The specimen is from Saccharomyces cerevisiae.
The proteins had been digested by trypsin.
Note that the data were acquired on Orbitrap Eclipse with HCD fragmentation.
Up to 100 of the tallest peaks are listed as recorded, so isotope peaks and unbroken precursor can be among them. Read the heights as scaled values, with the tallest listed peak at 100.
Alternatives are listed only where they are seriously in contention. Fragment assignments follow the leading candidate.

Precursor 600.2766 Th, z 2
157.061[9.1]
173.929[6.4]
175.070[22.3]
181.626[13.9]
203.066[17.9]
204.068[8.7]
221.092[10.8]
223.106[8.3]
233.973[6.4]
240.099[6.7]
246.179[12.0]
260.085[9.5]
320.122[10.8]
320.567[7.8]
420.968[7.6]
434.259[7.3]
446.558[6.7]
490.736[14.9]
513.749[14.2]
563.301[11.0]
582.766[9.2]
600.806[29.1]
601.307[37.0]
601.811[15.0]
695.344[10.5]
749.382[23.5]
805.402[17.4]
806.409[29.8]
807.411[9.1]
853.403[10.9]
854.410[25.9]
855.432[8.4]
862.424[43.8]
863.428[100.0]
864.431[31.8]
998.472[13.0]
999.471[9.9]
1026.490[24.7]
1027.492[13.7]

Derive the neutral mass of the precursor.
1198.539 Da, where the mass equals 2 times (m/z − 1.00728).

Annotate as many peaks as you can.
{"246.179": "y2", "434.259": "y4", "563.301": "y5", "805.402": "y8", "862.424": "y9", "175.070": "b2", "157.061": "b2-H2O", "320.122": "b3-H2O"}

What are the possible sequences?
- SSYGGGQESTVK: 0.99